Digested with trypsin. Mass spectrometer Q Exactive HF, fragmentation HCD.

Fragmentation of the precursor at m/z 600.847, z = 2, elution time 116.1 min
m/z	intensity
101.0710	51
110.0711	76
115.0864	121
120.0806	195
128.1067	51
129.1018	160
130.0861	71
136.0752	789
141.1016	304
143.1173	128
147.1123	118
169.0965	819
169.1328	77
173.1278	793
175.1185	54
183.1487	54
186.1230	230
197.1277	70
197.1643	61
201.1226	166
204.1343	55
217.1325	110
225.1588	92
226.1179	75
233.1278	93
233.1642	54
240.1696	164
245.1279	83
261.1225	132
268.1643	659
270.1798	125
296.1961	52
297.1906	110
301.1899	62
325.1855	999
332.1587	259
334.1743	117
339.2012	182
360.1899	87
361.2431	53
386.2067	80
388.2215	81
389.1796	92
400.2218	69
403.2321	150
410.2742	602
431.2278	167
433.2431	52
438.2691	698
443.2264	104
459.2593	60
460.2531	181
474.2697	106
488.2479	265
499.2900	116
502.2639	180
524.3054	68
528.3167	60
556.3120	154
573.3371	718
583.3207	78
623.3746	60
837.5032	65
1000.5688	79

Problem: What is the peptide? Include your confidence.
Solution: SIYTLVYTLK
Certainty: secure, 99%

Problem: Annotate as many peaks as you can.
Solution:
y(1) 147.1123
y(3) 361.2431
y(4) 524.3054
y(5) 623.3746
y(7) 837.5032
y(8) 1000.5688
b(2) 201.1226
y(1)-H2O 129.1018
y(1)-NH3 130.0861
a(2) 173.1278
immonium Y 136.0752

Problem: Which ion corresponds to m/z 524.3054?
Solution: m/z 524.3054 is y(4): the last 4 residues (YTLK), charge 1+.

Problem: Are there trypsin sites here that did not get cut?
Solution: No missed sites.